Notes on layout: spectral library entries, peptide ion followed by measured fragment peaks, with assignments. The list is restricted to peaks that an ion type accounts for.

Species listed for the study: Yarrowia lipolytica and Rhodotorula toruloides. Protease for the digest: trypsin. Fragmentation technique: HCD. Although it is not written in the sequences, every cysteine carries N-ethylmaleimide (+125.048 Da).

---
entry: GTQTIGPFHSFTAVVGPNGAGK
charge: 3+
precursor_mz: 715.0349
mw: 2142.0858
moz: [1444.723, 1345.652, 1341.700, 1274.616, 1204.631, 1117.599, 1043.530, 993.016, 984.501, 970.527, 928.986, 919.980, 878.462, 869.476, 821.920, 812.915, 798.446, 793.409, 763.389, 722.862, 709.031, 699.378, 671.350, 664.325, 662.343, 600.310, 543.288, 540.279, 501.267, 483.256, 473.272, 439.210, 388.182, 370.172, 350.192, 332.192, 287.135, 269.124, 230.113, 212.102, 204.134, 159.076, 141.065, 131.081, 110.071]
int: [5, 6, 3, 3, 14, 8, 9, 5, 8, 13, 42, 4, 33, 16, 100, 10, 14, 16, 3, 3, 7, 48, 10, 10, 3, 63, 19, 3, 3, 13, 3, 4, 11, 16, 3, 4, 3, 10, 4, 6, 4, 4, 7, 3, 3]
ion: ["b14", "b13", "y14", "b12", "y13", "y12", "y21(2+)", "y20(2+)", "y20-17(2+)", "y11", "y19(2+)", "y19-18(2+)", "y18(2+)", "y10", "y17(2+)", "y17-18(2+)", "y9", "y16(2+)", "b15-18(2+)", "b14(2+)", "prec-18(3+)", "y8", "y14(2+)", "b13-18(2+)", "y14-18(2+)", "y7", "y6", "b6-18", "b5", "b5-18", "a5", "internal-GPFH", "b4", "b4-18", "y8(2+)", "y4", "b3", "b3-18", "internal-TQ", "internal-PN", "y2", "b2", "b2-18", "a2", "immonium H"]
Confidence: secure, 99%

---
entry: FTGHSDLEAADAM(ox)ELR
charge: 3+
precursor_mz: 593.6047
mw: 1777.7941
moz: [958.423, 940.422, 892.417, 887.388, 869.381, 828.422, 821.382, 758.349, 757.380, 750.344, 740.329, 732.328, 730.351, 686.345, 645.262, 635.319, 572.745, 571.319, 564.279, 479.716, 470.707, 444.197, 417.244, 411.196, 323.133, 288.202, 258.107, 249.121, 201.084, 175.118, 159.076, 143.082, 120.080, 110.070]
int: [56, 12, 34, 84, 19, 19, 62, 36, 31, 100, 31, 12, 12, 58, 31, 68, 12, 34, 45, 24, 10, 20, 29, 16, 10, 20, 19, 11, 9, 24, 10, 11, 53, 9]
ion: ["b9", "b9-18", "y8", "b8", "b8-18", "y8-64", "y7", "b7", "y7-64", "y6", "b7-18", "y6-18", "a7", "y6-64", "b6", "y5", "b11(2+)", "y5-64", "y4", "b9(2+)", "b9-18(2+)", "b8(2+)", "y3", "y7(2+)", "b6(2+)", "y2", "internal-AAD", "b2", "internal-EA", "y1", "internal-TG", "internal-AA", "immonium F", "immonium H"]
Confidence: secure, 99%

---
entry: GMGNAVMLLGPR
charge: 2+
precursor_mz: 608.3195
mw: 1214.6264
moz: [1027.578, 856.504, 785.473, 686.405, 555.366, 442.277, 431.172, 414.146, 329.194, 272.172, 243.109, 189.069, 175.119, 161.074]
int: [62, 66, 73, 100, 33, 20, 16, 16, 36, 9, 8, 13, 13, 21]
ion: ["y10", "y8", "y7", "y6", "y5", "y4", "b5", "b5-17", "y3", "y2", "internal-GNA", "b2", "y1", "a2"]
Confidence: secure, 99%